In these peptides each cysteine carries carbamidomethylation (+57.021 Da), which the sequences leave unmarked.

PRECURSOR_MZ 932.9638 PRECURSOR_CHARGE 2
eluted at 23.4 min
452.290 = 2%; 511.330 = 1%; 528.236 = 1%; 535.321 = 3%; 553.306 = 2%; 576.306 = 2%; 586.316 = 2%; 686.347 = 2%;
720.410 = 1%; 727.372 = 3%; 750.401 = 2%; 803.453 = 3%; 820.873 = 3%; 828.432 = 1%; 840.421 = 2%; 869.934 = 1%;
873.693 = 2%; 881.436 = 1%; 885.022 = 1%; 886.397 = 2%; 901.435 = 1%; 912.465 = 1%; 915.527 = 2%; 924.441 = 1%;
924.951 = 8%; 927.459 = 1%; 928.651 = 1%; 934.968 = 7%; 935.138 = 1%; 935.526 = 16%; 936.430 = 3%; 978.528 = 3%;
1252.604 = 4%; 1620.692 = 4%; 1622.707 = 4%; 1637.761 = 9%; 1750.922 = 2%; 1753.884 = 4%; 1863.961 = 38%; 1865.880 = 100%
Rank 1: LLQEENCDIFQNLTK 0.90
Mods: only the fixed ones
Monoisotopic mass: 1863.9037 Da
Mass error: +5.0 ppm
Protein match: 3',5'-cyclic-AMP phosphodiesterase 4D (Pde4d, Q01063)
Position in protein: 481-495
Fragment assignments: 1252.604 is y10, 978.528 is y8, 727.372 is b6, 750.401 is y6, 586.316 is y5-NH3, 924.441 is p-NH3 2+

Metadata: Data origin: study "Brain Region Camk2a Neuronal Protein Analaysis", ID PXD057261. The biological source of the sample is Mus musculus. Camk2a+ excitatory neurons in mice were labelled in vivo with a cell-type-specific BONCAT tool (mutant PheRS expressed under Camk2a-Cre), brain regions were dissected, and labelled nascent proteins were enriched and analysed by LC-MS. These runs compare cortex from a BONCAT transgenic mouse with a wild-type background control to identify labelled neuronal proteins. Experimental condition: extract: BONCAT-labelled protein enrichment (DBCO beads). The sample was digested using trypsin. The instrument used was timsTOF Pro.